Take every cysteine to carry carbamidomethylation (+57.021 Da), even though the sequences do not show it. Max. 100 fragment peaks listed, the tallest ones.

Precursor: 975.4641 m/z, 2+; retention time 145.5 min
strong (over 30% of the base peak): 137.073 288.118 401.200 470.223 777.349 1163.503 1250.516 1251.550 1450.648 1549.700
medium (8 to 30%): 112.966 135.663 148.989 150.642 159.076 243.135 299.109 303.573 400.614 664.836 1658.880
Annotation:
y6 777.349
y9 +EQE 1163.503
y10 +S 1250.516
y12 +SL 1450.648
y13 +V 1549.700
b2 +TG 159.076
b3 +E 288.118
b4 +L 401.200
Leading candidate: TGELVSLSEQELVDCDR (good, 90%)
Mods: only the fixed ones; Calculated mass: 1948.9048 Da; Precursor error: +4.5 ppm; Bonds covered: 7 of 16; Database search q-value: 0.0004; Source protein: Uncharacterized protein (LOC112285750, A9TQ45); Order taken from the database: T1-G2, S6-L7, E9-E11, L12-R17

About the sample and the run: The sample was prepared from Physcomitrium patens. Recorded for this sample: material: protonema; treatment: low light; mixed genotypes: wild type background (plastid roGFP2 sensor line) and gr1 knockout. Enzyme used for proteolysis: trypsin. Precursors were fragmented using HCD; instrument: Q Exactive.